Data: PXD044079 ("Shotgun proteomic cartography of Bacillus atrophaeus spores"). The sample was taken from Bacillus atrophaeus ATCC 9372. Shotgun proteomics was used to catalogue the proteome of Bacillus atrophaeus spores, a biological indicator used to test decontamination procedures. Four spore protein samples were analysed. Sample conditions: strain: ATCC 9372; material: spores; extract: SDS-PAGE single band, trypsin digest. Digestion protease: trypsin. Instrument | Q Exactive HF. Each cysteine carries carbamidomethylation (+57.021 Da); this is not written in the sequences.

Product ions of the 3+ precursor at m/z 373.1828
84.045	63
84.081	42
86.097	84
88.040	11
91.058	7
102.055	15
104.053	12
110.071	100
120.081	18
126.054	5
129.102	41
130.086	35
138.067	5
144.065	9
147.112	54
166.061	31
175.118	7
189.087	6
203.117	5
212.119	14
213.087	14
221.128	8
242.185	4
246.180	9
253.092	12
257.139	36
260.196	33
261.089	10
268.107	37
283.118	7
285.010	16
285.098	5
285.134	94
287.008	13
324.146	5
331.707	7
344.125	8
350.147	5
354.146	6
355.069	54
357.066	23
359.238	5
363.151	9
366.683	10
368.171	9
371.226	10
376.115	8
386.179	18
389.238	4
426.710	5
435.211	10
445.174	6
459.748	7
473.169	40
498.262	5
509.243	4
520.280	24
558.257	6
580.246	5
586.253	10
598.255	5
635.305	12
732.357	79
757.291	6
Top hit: TFHPDMEIK (99%)
Modifications: none; Chemical formula: C50H76N12O15S; Calculated mass: 1116.5274 Da; Mass error: -0.7 ppm; Backbone bonds with an ion: 7 of 8; Measured neutral mass: 1116.527 Da; Stretches of unproven order: T1-F2
Explained peaks:
- 84.05: immonium E-H2O
- 84.08: immonium K-NH3
- 86.10: immonium L/I
- 88.04: immonium D
- 102.06: immonium E
- 104.05: immonium M
- 110.07: immonium H
- 120.08: immonium F
- 129.10: y1-H2O
- 130.09: y1-NH3
- 147.11: y1
- 213.09: PD internal
- 221.13: a2
- 242.19: y2-H2O
- 257.14: FH-CO internal
- 260.20: y2
- 261.09: ME internal
- 285.13: FH internal
- 344.13: PDM internal
- 350.15: HPD internal
- 366.68: y6^2
- 368.17: b3-H2O
- 371.23: y3-H2O
- 376.12: DME internal
- 386.18: b3
- 389.24: y3
- 435.21: y7^2
- 473.17: PDME internal
- 520.28: y4
- 580.25: b5-H2O
- 586.25: PDMEI internal
- 598.26: b5
- 635.31: y5
- 732.36: y6